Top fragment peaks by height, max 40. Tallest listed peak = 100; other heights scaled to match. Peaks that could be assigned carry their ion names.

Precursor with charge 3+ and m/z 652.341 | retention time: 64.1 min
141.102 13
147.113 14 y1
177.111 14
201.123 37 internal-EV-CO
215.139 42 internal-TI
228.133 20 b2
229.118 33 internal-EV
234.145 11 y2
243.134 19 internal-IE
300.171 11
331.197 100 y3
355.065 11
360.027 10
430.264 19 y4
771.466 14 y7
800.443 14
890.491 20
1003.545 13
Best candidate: INEPSWNETIEVLVPSK (0.90)
Explained intensity: 75% | Organism: Saccharomyces cerevisiae | Order not fixed by the main ion series: I1-N2, E3-I10, E11-L13

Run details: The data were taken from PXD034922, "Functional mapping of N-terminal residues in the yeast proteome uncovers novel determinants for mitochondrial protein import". Sample species: Saccharomyces cerevisiae. IgG affinity purification of protein A-tagged NAT subunits with ribosomes; overnight trypsin digestion; nanoLC C18 50 cm column, 98 min gradient; Q Exactive Plus, positive mode, Top20 data-dependent HCD. Digestion of the proteins employed trypsin. Fragmentation | HCD.